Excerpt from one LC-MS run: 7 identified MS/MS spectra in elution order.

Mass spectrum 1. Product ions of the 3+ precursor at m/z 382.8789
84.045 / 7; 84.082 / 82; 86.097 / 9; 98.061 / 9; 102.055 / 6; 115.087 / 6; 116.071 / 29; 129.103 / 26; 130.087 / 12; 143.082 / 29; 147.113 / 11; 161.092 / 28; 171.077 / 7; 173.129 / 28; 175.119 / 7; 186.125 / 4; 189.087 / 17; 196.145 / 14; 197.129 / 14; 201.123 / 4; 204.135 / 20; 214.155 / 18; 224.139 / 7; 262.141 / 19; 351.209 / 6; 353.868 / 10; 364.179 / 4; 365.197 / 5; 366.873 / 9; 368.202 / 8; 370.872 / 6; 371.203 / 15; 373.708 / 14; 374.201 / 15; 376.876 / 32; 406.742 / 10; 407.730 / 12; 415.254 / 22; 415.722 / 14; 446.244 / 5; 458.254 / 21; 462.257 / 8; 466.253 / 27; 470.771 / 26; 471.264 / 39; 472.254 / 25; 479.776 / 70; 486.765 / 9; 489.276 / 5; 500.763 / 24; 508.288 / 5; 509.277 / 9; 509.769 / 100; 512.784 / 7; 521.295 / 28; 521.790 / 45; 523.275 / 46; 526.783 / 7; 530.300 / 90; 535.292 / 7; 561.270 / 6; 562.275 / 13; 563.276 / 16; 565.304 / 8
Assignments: y1 +K (147.113), y2 +G (204.135), y4 +RE (489.276), y7^2 +RAL (415.254), y8^2 +E (479.776), y9^2 +T (530.300), y9^3 (353.868), b2 +ST (189.087), b7^2 (407.730), b8^2 +E (472.254), b9^2 +G (500.763), y1-18 (129.103), y1-17 (130.087), y2-18 (186.125), y4-18 (471.264), y7-17^2 (406.742), y8-18^2 (470.771), y9-18^2 (521.295), y9-17^2 (521.790), b2-18 (171.077), a2 (161.092), p-18^3 (376.876), immonium E-18 (84.045), immonium K-17 (84.082), immonium L/I (86.097), immonium E (102.055)
Putative peptide: STERALREGK
Estimated confidence: 99%
Modified residues: none
Error: -0.4 ppm
Bonds covered: 7 of 9
Neutral mass: 1145.615 Da
Stretches of unproven order: R4-L6

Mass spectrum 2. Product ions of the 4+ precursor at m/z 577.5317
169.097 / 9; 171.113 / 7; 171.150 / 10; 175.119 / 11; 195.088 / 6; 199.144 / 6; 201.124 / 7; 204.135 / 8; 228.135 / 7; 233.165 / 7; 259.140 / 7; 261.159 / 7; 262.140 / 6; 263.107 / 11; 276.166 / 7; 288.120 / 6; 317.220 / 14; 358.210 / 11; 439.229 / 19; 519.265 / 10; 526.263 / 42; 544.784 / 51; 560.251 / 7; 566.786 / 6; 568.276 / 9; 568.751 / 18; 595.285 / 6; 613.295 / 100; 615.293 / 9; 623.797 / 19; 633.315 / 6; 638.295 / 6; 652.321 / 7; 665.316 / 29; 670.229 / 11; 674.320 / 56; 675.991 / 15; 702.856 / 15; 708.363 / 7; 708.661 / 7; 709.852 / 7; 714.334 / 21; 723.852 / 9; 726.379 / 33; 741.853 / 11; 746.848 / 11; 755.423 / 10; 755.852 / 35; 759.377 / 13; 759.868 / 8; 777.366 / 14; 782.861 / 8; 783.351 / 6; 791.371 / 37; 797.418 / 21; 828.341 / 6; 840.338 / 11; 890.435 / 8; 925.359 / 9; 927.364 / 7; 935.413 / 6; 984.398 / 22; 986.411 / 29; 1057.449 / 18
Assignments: y1 +R (175.119), y2 +T (276.166), y3 +Y (439.229), y4 +S (526.263), y5 +S (613.295), y6 +L (726.379), y7 +A (797.418), b10^2 (623.797), b11^2 +T (674.320), b12^2 +Y (755.852), b13^2 +A (791.371), y2-17 (259.140), y5-18 (595.285), y6-18 (708.363), b11-18^2 (665.316), b12-18^2 (746.848), b13-17^2 (782.861), internal IS (201.124), internal NI (228.135)
Putative peptide: KM[Oxidation]NISRQEQDTYALSSYTR
Estimated confidence: 99%
Modified residues: oxidation on M2
Error: +0.7 ppm
Bonds covered: 9 of 18
Neutral mass: 2306.098 Da
Stretches of unproven order: K1-D10

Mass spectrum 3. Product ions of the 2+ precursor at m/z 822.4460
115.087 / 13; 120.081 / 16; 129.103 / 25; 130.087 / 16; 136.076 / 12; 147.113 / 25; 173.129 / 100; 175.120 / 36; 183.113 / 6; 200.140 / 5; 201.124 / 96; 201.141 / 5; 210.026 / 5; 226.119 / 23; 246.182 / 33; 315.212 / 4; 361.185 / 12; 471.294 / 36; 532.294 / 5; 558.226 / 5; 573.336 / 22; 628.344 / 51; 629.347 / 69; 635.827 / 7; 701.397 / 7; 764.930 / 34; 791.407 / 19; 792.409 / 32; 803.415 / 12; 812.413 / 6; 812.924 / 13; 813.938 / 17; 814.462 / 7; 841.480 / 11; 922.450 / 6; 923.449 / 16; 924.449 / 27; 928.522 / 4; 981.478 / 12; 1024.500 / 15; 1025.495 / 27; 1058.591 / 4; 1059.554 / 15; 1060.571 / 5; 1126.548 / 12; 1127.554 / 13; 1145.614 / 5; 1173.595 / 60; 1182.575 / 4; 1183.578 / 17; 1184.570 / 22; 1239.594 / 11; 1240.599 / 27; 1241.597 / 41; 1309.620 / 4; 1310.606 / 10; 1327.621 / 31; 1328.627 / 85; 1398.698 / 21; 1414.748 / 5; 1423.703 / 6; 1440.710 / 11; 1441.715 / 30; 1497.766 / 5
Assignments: y1 +K (147.113), y2 +V (246.182), y4 +PQ (471.294), y7 +SMN (803.415), y13^2 (764.930), b7 (841.480), b8 +S (928.522), b9 +M (1059.554), b10 +N (1173.595), b11^2 +P (635.827), b12 +Q (1398.698), b13 +V (1497.766), y1-18 (129.103), y1-17 (130.087), p-17^2 (813.938)
Putative peptide: DRILTLESMNPQVK
Estimated confidence: 98%
Modified residues: none
Error: +3.8 ppm
Bonds covered: 8 of 13
Neutral mass: 1642.877 Da
Stretches of unproven order: R2-E7

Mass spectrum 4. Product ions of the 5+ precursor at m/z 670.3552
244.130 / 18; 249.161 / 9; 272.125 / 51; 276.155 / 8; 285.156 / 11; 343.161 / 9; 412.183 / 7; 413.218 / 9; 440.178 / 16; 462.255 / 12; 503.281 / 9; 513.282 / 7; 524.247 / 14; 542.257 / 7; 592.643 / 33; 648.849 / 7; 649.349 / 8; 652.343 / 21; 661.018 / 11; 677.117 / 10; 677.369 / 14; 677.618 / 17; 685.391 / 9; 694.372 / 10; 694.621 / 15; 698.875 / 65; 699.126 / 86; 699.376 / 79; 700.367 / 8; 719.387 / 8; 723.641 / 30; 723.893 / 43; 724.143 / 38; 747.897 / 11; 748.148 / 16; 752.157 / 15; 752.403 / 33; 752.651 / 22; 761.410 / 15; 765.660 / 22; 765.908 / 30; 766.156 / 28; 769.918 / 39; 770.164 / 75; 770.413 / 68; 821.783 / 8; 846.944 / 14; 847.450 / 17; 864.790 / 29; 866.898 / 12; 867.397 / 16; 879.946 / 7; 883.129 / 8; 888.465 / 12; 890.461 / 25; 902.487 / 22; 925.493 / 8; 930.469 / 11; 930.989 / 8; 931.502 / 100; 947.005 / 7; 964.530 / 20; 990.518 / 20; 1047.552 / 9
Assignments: y2 +EK (276.155), y3 +H (413.218), y12^2 (685.391), y15^2 +GEH (846.944), y16^2 +S (890.461), y17^2 +L (947.005), y18^2 +S (990.518), y22^3 (821.783), y23^3 +E (864.790), y24^3 +I (902.487), y25^3 +S (931.502), y26^3 +V (964.530), b3 +DGV (272.125), b4 +A (343.161), b5-17 (440.178), a3 (244.130), internal VAN (285.156), y15^2+i (847.450)
Putative peptide: DGVANVSIEDRVISLSGEHSIIGRTMVVHEK
Estimated confidence: 90%
Modified residues: none
Error: +2.8 ppm
Bonds covered: 14 of 30
Neutral mass: 3346.740 Da
Stretches of unproven order: D1-V3, D10-I13, G17-H19, S20-V28, E30-K31

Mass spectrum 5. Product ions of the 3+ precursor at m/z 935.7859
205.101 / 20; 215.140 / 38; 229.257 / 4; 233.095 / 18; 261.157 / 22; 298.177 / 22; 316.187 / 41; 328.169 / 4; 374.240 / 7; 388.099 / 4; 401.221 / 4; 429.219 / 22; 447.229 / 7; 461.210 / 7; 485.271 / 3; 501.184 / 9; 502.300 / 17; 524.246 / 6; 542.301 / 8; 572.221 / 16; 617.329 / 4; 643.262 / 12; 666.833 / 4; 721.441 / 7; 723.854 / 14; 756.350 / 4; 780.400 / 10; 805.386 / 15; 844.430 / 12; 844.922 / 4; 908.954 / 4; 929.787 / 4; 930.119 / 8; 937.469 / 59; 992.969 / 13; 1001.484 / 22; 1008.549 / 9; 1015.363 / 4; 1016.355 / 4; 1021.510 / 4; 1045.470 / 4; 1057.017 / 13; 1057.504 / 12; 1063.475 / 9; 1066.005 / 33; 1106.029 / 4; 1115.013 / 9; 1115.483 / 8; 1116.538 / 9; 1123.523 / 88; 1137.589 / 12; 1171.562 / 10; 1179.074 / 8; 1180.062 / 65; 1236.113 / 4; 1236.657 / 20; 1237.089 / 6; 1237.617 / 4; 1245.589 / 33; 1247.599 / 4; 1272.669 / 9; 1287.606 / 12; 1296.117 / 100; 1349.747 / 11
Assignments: y2 +NK (261.157), y3 +I (374.240), y4 +Q (502.300), y5 +D (617.329), y7 +GM (805.386), y9 +EE (1063.475), y11^2 +RI (666.833), y12^2 +N (723.854), y13^2 +L (780.400), y14^2 +Q (844.430), y15^2 +E (908.954), y16^2 +G (937.469), y17^2 +Q (1001.484), y18^2 +E (1066.005), y19^2 +D (1123.523), y20^2 +L (1180.062), y21^2 +M (1245.589), y22^2 +T (1296.117), b2 +TI (215.140), b3 +T (316.187), b4 +M (447.229), y4-17 (485.271), y9-18 (1045.470), y17-17^2 (992.969), y18-18^2 (1057.017), y18-17^2 (1057.504), y19-17^2 (1115.013), y20-17^2 (1171.562), y21-17^2 (1237.089), y22-17^2 (1287.606), b3-18 (298.177), b4-18 (429.219), b5-18 (542.301), p-18^3 (929.787), p-17^3 (930.119), internal TM-28 (205.101), internal TM (233.095), internal TMLD (461.210)
Putative peptide: TITMLDEQGEQLNRIEEGMDQINK
Estimated confidence: 99%
Modified residues: none
Error: +1.4 ppm
Bonds covered: 18 of 23
Neutral mass: 2804.336 Da
Stretches of unproven order: T1-I2, R14-I15, G18-M19, N23-K24

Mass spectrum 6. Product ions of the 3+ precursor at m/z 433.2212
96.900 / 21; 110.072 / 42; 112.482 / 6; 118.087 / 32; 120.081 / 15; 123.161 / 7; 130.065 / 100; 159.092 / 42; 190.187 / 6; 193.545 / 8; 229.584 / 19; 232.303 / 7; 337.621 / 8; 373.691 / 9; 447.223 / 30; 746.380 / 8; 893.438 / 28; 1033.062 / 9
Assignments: y1 +V (118.087), b6 (746.380), b6^2 (373.691), b7 +F (893.438), b7^2 (447.223), immonium H (110.072), immonium F (120.081), immonium W (159.092)
Putative peptide: HGTRFFFWTV
Estimated confidence: 90%
Modified residues: none
Error: +1.1 ppm
Bonds covered: 3 of 9
Neutral mass: 1296.642 Da
Stretches of unproven order: H1-F6, W8-T9

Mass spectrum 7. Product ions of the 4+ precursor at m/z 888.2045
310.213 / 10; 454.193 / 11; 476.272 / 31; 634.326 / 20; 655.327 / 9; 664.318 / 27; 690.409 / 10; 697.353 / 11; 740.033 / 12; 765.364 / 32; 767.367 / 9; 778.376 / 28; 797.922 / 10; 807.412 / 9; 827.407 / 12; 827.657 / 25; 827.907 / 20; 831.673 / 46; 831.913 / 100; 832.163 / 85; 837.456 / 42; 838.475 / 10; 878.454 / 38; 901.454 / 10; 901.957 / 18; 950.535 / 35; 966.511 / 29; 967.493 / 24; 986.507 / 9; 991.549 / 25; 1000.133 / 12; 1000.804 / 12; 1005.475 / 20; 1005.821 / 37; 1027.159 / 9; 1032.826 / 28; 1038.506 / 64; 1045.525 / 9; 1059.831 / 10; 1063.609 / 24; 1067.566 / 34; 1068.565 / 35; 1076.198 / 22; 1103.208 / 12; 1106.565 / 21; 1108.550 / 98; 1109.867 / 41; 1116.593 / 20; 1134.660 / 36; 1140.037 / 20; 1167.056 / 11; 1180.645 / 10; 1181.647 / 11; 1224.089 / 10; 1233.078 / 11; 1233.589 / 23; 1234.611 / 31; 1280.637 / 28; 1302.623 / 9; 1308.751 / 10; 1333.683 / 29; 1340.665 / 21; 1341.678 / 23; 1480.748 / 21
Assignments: y5 (634.326), y6 +M (765.364), y7 +L (878.454), y8 +L (991.549), y9 +D (1106.565), y10 +Q (1234.611), y11 +V (1333.683), y12 +F (1480.748), y15^2 +PSH (901.454), y19^2 (1140.037), y21^2 +SV (1233.078), y26^3 (1005.475), y27^3 +V (1038.506), y28^3 +I (1076.198), y29^3 +P (1108.550), y21-18^2 (1224.089), b7-17 (690.409), internal PIV (310.213), y15^2+i (901.957), y21^2+i (1233.589)
Putative peptide: IIPIVNGQIHSVC[Carbamidomethyl]SETPSHFVQDLLMMEQVK
Estimated confidence: 99%
Modified residues: carbamidomethylation on C13
Error: +1.7 ppm
Bonds covered: 15 of 30
Neutral mass: 3548.789 Da
Stretches of unproven order: N6-H10, S11-V12, C13-T16, P17-H19, M27-K31

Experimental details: Source species: Mus musculus. Conditions of this sample: material: primary hepatocytes; genotype: liver-specific Cluh knockout. Proteolysis: trypsin. Run on Q Exactive, fragmented with HCD.